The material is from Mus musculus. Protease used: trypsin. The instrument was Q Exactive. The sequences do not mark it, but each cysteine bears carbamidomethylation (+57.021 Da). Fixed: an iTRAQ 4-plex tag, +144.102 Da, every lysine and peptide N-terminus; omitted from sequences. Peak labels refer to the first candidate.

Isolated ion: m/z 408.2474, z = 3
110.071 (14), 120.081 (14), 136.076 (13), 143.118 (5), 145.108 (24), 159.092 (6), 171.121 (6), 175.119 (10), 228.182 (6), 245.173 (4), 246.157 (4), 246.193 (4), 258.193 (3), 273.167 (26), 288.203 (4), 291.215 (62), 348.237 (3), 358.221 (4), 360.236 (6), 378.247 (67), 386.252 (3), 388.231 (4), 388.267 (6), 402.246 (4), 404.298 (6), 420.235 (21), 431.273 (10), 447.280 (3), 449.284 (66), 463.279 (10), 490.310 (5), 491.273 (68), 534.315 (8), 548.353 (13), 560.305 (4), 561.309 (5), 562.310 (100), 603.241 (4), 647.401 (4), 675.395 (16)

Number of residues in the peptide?
Peptide length = 9 residues.

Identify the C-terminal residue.
Lysine, i.e. K.

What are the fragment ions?
291.22: y1 +K | 378.25: y2 +S | 449.28: y3 +A | 548.35: y4 +V | 273.17: b1 +Q | 420.24: b2 +F | 491.27: b3 +A | 562.31: b4 +A | 675.40: b5 +L | 360.24: y2-H2O | 431.27: y3-H2O | 245.17: a1 | 463.28: a3 | 534.32: a4 | 647.40: a5 | 402.25: precursor-H2O³⁺ | 120.08: immonium F | 145.11: whole tag

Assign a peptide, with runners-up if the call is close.
* QFAALVASK (high)

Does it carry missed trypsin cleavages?
No.

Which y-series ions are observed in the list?
y1, y2, y3 and y4.

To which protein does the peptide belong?
26S proteasome non-ATPase regulatory subunit 1 (Psmd1, Q3TXS7), residues 58 to 66.

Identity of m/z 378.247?
The peak at m/z 378.247 belongs to y2, i.e. the last 2 residues (SK), charge 1+.